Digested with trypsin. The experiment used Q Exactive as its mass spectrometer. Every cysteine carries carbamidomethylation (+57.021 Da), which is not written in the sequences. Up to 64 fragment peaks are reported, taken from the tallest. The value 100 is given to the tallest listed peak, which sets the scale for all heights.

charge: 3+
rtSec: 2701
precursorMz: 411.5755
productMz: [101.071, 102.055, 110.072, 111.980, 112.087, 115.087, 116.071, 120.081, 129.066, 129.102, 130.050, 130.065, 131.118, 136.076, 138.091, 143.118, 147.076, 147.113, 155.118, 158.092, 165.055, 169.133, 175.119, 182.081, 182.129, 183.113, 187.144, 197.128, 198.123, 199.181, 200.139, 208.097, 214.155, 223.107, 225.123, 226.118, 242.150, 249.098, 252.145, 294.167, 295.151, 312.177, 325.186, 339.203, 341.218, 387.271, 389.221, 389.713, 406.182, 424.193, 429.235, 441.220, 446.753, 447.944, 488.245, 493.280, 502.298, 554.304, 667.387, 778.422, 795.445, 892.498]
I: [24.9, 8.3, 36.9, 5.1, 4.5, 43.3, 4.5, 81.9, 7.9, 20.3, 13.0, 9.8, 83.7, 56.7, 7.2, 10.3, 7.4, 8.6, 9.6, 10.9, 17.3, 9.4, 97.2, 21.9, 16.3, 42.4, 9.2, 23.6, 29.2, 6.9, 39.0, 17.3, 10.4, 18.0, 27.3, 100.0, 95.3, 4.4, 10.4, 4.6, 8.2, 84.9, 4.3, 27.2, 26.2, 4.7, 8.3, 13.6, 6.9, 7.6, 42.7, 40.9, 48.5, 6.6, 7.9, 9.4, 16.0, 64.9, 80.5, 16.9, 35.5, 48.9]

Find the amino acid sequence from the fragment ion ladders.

In neutral form, the 3+ precursor at m/z 411.5755 has a mass of 1231.705 Da.

Stepping through the y ions from the C-terminus, beginning from water plus a proton (19.018):
y1 175.119: +156.101 = R
y2 312.177: +137.058 = H
y3 441.220: +129.043 = E
y4 554.304: +113.084 = L/I
y5 667.387: +113.083 = L/I
y6 795.445: +128.058 = Q
y7 892.498: +97.053 = P
Final y -> MH+: 340.21 = an unread stretch

Stepping through the b ions from the N-terminus, beginning from a proton (1.007):
b2 242.150: +241.143 = a gap that could be L/I + Q
b3 341.218: +99.068 = V

Together the steps give [241.143 Da]VPQLLEHR, with each open stretch written as its mass. Mass does not tell L from I, so L stands for either.

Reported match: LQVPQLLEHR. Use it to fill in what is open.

LQ weighs 241.143, for the gap of 241.143.
Calculated mass 1231.704 Da; observed 1231.705 Da.

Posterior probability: 99%
Peak assignments: imm(Q) at 101.07, imm(E) at 102.06, imm(H) at 110.07, imm(R-NH3) at 112.09, y(1)-NH3 at 158.09, internal-VP-CO at 169.13, y(1) at 175.12, internal-VP at 197.13, internal-PQ-CO at 198.12, a(2) at 214.16, b(2)-NH3 at 225.12, internal-PQ at 226.12, b(2) at 242.15, y(2)-H2O at 294.17, y(2)-NH3 at 295.15, y(2) at 312.18, internal-QVP at 325.19, internal-PQL at 339.20, b(3) at 341.22, y(6)-H2O++ at 389.22, y(6)-NH3++ at 389.71, y(3)-NH3 at 424.19, y(3) at 441.22, y(7)++ at 446.75, y(4) at 554.30, y(5) at 667.39, y(6)-NH3 at 778.42, y(6) at 795.45, y(7) at 892.50